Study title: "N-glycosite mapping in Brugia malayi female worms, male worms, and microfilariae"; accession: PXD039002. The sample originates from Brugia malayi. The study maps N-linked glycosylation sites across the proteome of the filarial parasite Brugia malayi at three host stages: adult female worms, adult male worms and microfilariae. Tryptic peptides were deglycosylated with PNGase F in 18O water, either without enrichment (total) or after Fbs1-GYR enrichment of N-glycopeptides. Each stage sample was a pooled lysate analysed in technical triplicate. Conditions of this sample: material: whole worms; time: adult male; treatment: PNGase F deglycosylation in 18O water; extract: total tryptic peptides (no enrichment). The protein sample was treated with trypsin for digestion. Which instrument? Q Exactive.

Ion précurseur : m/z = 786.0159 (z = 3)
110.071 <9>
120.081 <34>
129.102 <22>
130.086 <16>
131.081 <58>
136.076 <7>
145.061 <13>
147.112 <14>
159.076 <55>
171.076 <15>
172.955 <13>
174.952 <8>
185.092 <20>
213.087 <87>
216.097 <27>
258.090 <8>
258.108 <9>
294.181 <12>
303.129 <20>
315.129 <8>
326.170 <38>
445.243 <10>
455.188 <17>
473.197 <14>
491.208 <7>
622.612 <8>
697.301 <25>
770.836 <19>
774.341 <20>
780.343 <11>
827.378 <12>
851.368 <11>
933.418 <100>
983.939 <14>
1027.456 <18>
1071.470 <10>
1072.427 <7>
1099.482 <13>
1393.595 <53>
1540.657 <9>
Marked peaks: 147.112 [y1 +K], 294.181 [y2 +F], 697.301 [y6], 851.368 [y8 +PG], 1393.595 [y12], 1540.657 [y13 +F], 770.836 [y13 2+], 827.378 [y14 2+ +L], 933.418 [y16 2+ +PD], 983.939 [y17 2+ +T], 1027.456 [y18 2+ +S], 1099.482 [y20 2+ +GS], 159.076 [b2 +SA], 216.097 [b3 +G], 303.129 [b4 +S], 491.208 [b6 +ST], 129.102 [y1-H2O], 130.086 [y1-NH3], 473.197 [b6-H2O], 131.081 [a2], 780.343 [p-NH3 3+], 145.061 [int GS], 185.092 [int PD-CO], 213.087 [int PD], 258.090 [int PC(cam)], 326.170 [int PDL], 120.081 [immonium F]
Potential peptides:
1) SAGSSTPDLFPC(cam)ERPGC(cam)GGEFK (0.99)
PTMs: carbamidomethylation on C12 and carbamidomethylation on C17
Formula: C99H150N28O35S2
Calculated monoisotopic mass: 2355.0260 Da
Mass error: -0.0 ppm
Intensity explained: 84%
Bonds covered: 12 of 21
Organism: Brugia malayi
Precursor neutral mass: 2355.026 Da